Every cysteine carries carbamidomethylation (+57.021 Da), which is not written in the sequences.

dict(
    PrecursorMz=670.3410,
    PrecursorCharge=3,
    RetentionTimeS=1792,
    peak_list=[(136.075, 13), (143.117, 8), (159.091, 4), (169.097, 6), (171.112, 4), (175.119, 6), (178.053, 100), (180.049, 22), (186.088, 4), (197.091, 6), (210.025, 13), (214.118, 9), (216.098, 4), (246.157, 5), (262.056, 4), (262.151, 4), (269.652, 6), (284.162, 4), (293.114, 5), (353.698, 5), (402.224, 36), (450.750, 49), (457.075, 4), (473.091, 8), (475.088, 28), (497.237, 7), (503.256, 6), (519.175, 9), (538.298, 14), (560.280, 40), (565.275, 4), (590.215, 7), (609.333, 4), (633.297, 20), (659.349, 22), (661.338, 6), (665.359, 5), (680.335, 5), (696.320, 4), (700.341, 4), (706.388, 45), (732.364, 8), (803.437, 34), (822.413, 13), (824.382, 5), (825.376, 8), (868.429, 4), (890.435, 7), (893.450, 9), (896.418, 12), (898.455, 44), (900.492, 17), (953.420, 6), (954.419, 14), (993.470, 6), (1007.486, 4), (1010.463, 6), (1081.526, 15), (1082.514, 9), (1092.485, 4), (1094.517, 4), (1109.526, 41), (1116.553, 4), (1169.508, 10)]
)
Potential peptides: {"VNPFR[+10.0083]PGDSEPPPAPGAQR[+10.0083]": "90%"}
Formula: C75[13C]12H133N19[15N]8O27
Cleavages seen: 7 of 18
Protein: Zyxin (ZYX, Q15942)
Position in protein: 36-54
Neutral mass: 2008.001 Da
Ions assigned:
y9^2 450.75
y7 706.39
y17^2 898.46
b10 1109.53
y8^2 402.22
y8 803.44
y9 900.49
a10 1081.53
y5 538.30
b8 893.45
b2 214.12
y5^2 269.65
b2-NH3 197.09
int(PFR[+10.0083]PGD) 680.34
y7^2 353.70
y6 609.33

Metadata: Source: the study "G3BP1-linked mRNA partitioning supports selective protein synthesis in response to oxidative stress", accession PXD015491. Sample: Homo sapiens. The sample: strain: PC-3; material: cells; extract: streptavidin pull-down of APEX-biotinylated proteins; silac mix: light empty-vector APEX control and heavy APEX-G3BP1. Protease: trypsin. Setup: Orbitrap Fusion Lumos, HCD.